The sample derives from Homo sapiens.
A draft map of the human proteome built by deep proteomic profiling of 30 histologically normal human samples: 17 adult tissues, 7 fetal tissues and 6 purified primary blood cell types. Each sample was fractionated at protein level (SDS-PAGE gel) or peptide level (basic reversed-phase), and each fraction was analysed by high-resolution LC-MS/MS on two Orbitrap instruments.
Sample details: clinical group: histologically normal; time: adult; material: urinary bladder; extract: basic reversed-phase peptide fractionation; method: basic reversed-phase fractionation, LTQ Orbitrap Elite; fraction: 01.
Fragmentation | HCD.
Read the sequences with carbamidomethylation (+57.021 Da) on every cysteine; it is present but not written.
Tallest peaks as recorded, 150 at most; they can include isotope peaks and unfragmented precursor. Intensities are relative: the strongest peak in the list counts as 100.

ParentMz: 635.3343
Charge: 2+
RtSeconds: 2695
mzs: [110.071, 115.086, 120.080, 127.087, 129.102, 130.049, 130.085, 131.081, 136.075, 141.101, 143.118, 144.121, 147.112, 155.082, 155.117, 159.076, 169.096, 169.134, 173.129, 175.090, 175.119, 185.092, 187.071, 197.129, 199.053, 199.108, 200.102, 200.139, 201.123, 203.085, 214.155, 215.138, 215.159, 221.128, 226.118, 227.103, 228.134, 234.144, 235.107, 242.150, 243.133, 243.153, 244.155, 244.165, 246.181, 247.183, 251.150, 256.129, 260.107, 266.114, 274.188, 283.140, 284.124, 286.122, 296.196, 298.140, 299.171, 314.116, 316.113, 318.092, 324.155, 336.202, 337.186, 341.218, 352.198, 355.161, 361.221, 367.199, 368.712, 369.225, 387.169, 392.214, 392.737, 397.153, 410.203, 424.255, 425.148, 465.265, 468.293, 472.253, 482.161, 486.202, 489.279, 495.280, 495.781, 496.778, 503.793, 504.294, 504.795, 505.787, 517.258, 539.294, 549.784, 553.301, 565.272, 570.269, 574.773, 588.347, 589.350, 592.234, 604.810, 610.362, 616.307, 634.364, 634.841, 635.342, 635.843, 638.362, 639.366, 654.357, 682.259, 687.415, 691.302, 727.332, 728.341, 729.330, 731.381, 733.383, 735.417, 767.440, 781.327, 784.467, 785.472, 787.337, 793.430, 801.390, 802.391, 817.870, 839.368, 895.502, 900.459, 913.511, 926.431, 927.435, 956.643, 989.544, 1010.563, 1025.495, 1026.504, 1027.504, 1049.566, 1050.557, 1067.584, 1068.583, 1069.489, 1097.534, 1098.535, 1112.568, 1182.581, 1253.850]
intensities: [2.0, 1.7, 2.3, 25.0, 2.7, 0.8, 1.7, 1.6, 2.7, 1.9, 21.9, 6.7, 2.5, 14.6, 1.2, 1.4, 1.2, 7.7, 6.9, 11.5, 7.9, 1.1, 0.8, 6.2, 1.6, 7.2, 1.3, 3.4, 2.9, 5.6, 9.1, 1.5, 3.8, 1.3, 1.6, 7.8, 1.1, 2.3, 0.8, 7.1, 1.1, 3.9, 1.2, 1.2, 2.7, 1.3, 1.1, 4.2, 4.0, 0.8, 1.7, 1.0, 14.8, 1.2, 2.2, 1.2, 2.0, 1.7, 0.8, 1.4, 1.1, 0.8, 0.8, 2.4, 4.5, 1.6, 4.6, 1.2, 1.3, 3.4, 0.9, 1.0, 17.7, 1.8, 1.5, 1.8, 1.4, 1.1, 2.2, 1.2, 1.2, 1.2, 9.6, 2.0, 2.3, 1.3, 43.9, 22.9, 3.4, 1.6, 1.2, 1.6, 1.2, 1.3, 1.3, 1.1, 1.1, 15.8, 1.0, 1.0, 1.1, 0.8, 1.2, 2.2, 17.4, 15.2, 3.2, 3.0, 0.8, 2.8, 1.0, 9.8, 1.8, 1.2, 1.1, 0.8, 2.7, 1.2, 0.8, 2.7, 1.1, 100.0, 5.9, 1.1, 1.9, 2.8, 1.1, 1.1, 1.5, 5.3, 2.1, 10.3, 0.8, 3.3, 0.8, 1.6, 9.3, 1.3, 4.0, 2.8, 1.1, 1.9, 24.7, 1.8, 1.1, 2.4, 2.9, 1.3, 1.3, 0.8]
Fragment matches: y1 at 175.119, y2 at 274.188, y3 at 361.221, y4 at 489.279, y5 at 588.347, y6 at 687.415, y7 at 784.467, y7++ at 392.737, y8 at 913.511, y9 at 1010.563, y9++ at 505.787, y10 at 1067.584, b2 at 203.085, b3 at 260.107, b5 at 486.202, y4-NH3 at 472.253, y7-NH3 at 767.440, y8-H2O at 895.502, y9-H2O++ at 496.778, y10-H2O at 1049.566, y10-NH3 at 1050.557, a2 at 175.090, int GP-CO at 127.087, int GP at 155.082, int PV-CO at 169.134, int PV at 197.129, int PE-CO at 199.108, int VQ-CO at 200.139, int PE at 227.103, int VQ at 228.134, int GPE-H2O at 266.114, int GPE at 284.124, int MGP at 286.122, int PVV at 296.196, int PEP at 324.155, int PVVQ at 424.255, y5 isotope at 589.350, y7 isotope at 785.472, y10 isotope at 1068.583
Best hit: AMGPEPVVQSVR
Confidence: very high
Elemental formula: C54H92N16O17S; Mass error: -0.5 ppm